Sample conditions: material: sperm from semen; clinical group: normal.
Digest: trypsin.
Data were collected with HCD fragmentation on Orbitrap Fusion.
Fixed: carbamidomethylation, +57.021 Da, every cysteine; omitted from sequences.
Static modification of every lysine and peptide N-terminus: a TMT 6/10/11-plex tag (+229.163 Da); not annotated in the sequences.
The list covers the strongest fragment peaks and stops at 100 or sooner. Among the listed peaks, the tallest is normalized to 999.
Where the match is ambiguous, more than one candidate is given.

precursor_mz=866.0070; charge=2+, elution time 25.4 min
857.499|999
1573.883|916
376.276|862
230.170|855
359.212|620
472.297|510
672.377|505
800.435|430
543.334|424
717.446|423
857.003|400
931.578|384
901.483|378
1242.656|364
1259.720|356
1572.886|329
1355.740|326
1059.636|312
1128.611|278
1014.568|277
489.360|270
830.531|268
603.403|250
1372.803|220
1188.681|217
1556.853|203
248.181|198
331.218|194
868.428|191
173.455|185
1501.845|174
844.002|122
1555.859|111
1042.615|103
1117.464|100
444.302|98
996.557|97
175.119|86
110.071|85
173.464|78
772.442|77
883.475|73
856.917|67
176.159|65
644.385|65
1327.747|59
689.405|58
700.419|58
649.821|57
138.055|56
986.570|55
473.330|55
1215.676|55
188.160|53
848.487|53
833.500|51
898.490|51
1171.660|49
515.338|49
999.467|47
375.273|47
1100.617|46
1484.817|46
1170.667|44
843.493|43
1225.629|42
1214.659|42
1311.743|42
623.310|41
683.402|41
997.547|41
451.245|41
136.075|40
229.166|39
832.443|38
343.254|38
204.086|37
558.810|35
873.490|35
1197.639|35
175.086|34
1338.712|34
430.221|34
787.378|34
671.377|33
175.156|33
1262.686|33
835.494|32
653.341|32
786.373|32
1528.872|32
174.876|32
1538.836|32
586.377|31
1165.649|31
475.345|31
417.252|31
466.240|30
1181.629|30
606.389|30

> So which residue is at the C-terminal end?
Lysine, i.e. K.

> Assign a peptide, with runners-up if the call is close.
#1 ELAEQTLNNIK: 0.99

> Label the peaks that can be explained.
whole tag (230.170), a1+ (331.218), b1+ (359.212), y1+ (376.276), a2+ (444.302), b2+ (472.297), y2+ (489.360), a3+ (515.338), b3+ (543.334), y3-NH3+ (586.377), y3+ (603.403), a4+ (644.385), b4+ (672.377), y4-NH3+ (700.419), y4+ (717.446), a5+ (772.442), b5+ (800.435), y5+ (830.531), parent-H2O++ (857.003), parent-NH3++ (857.499), a6+ (873.490), b6-H2O+ (883.475), b6+ (901.483), y6+ (931.578), a7+ (986.570), b7-H2O+ (996.557), b7-NH3+ (997.547), b7+ (1014.568), y7-NH3+ (1042.615), y7+ (1059.636), a8+ (1100.617), b8+ (1128.611), y8-H2O+ (1170.667), y8-NH3+ (1171.660), y8+ (1188.681), a9+ (1214.659), b9-NH3+ (1225.629), b9+ (1242.656), y9+ (1259.720), a10+ (1327.747), b10-NH3+ (1338.712), b10+ (1355.740), y10+ (1372.803)

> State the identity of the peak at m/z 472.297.
The m/z 472.297 peak is b2+, meaning the first 2 residues (EL), charge 1+.